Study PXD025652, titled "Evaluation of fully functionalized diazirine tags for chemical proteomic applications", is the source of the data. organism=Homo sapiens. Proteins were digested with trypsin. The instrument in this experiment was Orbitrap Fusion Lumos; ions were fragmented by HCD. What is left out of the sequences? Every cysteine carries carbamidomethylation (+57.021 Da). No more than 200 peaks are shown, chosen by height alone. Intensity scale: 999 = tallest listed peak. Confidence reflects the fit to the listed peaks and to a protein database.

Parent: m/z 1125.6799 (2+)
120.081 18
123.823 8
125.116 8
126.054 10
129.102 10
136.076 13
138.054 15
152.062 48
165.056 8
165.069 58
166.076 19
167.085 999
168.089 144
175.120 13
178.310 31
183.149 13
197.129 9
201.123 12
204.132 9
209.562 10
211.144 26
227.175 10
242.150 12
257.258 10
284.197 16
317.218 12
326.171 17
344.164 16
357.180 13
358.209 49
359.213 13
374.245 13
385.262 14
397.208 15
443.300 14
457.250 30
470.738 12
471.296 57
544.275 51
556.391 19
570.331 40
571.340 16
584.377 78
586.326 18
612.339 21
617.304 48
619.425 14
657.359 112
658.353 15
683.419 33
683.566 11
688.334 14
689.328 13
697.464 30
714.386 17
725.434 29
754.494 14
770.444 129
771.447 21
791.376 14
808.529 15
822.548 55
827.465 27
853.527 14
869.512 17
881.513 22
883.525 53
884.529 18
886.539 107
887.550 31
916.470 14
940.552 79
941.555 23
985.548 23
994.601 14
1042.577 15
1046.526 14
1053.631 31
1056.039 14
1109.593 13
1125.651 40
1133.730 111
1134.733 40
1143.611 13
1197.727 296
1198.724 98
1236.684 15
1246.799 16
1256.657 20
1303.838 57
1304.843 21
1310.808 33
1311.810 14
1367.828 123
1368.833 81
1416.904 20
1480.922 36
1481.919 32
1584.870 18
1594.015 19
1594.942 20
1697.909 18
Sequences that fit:
  ADPLFLLIGLPTIPVM(+15.99)LILGK	fairly confident
PTMs: oxidation on M16; Calculated monoisotopic mass: 2249.3473 Da; Share of listed intensity explained: 50%; Bonds covered: 10 of 20; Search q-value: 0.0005; Source protein: E3 ubiquitin-protein ligase MARCHF5 (MARCHF5, Q9NX47); Protein's organism: Homo sapiens; Precursor neutral mass: 2249.345 Da
Peaks accounted for:
120.081 imm. F
129.102 y1-H2O+
204.132 y2+
284.197 int LIG
317.218 y3+
326.171 int DPL
344.164 int PVM(+15.99)
358.209 int PLF
359.213 int PLF M+1
374.245 int LFL
397.208 b4+
457.250 int IPVM(+15.99)
471.296 int PLFL
544.275 b5+
570.331 int PVM(+15.99)LI
571.340 int PVM(+15.99)LI M+1
584.377 int PLFLL
657.359 b6+
683.419 int PVM(+15.99)LIL
697.464 int PLFLLI
770.444 b7+
771.447 b7+ M+1
822.548 y8-CH4SO+
869.512 y8-NH3+
883.525 b8+
884.529 b8+ M+1
886.539 y8+
887.550 y8+ M+1
940.552 b9+
941.555 b9+ M+1
1053.631 b10+
1133.730 y11-CH4SO+
1134.733 y11-CH4SO+ M+1
1197.727 y11+
1198.724 y11+ M+1
1303.838 y13-CH4SO+
1304.843 y13-CH4SO+ M+1
1310.808 y12+
1311.810 y12+ M+1
1367.828 y13+
1368.833 y13+ M+1
1480.922 y14+
1481.919 y14+ M+1
1594.015 y15+